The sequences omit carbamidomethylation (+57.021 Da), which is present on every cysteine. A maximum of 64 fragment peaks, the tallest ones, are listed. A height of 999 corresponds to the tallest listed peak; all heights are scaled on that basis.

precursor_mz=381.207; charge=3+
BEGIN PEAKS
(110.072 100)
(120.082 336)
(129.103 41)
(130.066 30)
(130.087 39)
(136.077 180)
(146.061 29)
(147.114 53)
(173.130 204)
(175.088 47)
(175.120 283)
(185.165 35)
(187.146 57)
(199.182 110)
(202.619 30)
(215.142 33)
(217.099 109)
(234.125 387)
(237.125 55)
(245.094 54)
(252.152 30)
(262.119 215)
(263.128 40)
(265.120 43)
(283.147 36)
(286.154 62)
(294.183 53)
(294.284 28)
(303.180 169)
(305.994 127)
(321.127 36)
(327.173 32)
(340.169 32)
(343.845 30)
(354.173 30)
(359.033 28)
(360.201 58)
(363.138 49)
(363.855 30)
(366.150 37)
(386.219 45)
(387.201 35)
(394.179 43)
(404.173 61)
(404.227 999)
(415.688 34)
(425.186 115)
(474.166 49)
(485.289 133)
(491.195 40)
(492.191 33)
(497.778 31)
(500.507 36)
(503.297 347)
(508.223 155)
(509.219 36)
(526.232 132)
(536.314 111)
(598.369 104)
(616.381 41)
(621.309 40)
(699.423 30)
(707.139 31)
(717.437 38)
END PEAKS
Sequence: NFYTLVTQR
Chance of being right: 99%
Close rivals: n/a
Modified residues: none
Elemental formula: C52H80N14O15
Explained intensity: 68%
Bond coverage: 7 of 8
Protein: Protocadherin beta-5 (PCDHB5, Q9Y5E4)
Species: Homo sapiens
Observed mass: 1140.599 Da
Order taken from the database: N1-F2
Assigned peaks:
BEGIN PEAKS
(110.072 100) unassigned
(120.082 336) imm. F
(129.103 41) unassigned
(130.066 30) unassigned
(130.087 39) unassigned
(136.077 180) imm. Y
(146.061 29) unassigned
(147.114 53) unassigned
(173.130 204) unassigned
(175.088 47) unassigned
(175.120 283) y1
(185.165 35) unassigned
(187.146 57) int. TL-CO
(199.182 110) unassigned
(202.619 30) y3++
(215.142 33) int. TL
(217.099 109) unassigned
(234.125 387) a2
(237.125 55) int. YT-CO
(245.094 54) b2-NH3
(252.152 30) y4++
(262.119 215) b2
(263.128 40) unassigned
(265.120 43) int. YT
(283.147 36) unassigned
(286.154 62) y2-NH3
(294.183 53) unassigned
(294.284 28) unassigned
(303.180 169) y2
(305.994 127) unassigned
(321.127 36) unassigned
(327.173 32) unassigned
(340.169 32) unassigned
(343.845 30) unassigned
(354.173 30) unassigned
(359.033 28) unassigned
(360.201 58) unassigned
(363.138 49) unassigned
(363.855 30) unassigned
(366.150 37) unassigned
(386.219 45) y3-H2O
(387.201 35) y3-NH3
(394.179 43) unassigned
(404.173 61) unassigned
(404.227 999) y3
(415.688 34) unassigned
(425.186 115) b3
(474.166 49) unassigned
(485.289 133) y4-H2O
(491.195 40) unassigned
(492.191 33) unassigned
(497.778 31) unassigned
(500.507 36) unassigned
(503.297 347) y4
(508.223 155) b4-H2O
(509.219 36) unassigned
(526.232 132) b4
(536.314 111) unassigned
(598.369 104) y5-H2O
(616.381 41) y5
(621.309 40) b5-H2O
(699.423 30) y6-H2O
(707.139 31) unassigned
(717.437 38) y6
END PEAKS

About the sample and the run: The specimen is from Homo sapiens. Protein cleavage by trypsin. Fragmentation by HCD.